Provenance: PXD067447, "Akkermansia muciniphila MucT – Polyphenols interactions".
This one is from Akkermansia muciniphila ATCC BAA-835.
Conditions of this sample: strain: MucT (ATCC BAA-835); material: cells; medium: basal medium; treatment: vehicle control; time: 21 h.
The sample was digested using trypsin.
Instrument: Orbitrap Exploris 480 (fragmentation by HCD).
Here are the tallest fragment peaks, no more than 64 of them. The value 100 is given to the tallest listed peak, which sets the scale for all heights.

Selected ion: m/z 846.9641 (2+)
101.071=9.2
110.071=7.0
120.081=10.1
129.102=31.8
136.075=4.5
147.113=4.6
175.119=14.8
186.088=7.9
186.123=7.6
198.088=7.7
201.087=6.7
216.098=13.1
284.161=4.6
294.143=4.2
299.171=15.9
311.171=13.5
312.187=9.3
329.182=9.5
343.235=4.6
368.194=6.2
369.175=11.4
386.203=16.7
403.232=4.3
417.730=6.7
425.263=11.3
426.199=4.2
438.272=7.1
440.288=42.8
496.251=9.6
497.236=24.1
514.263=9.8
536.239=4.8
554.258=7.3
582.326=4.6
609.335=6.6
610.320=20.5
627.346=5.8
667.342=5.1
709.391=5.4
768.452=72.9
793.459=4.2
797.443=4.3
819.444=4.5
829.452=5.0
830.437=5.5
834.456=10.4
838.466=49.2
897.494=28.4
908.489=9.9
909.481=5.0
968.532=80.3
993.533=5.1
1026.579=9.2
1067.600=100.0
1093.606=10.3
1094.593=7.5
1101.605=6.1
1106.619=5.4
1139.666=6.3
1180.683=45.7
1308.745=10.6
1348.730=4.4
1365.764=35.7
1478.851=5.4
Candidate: VCLNGLGKDAAYIISR [90%]
Mods: none | Theoretical neutral mass: 1691.9029 Da | Precursor error: +6.4 ppm | Intensity explained: 5% | Backbone bonds with an ion: 4 of 15 | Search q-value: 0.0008 | From protein: GGGtGRT protein (Amuc_1903, B2UNK1) | Position in protein: 151-166 | Organism: Akkermansia muciniphila | Precursor neutral mass: 1691.914 Da | Stretches of unproven order: V1-L6, G7-K8, A10-S15
Fragment matches:
  175.119 y1
  1093.606 y10
  908.489 y8
  136.075 Imm-Y
  793.459 y7
Likely co-fragmented peptide: QSIGQIVAEPFVIHR, charge 2, m/z 847.48; its peaks: b2 216.098, b3 329.182, b4 386.203, y3 425.263, b5 514.263, b6 627.346, y6 768.452, y7 897.494, y8 968.532, y9 1067.600, y10 1180.683, y11 1308.745, y12 1365.764, y13 1478.851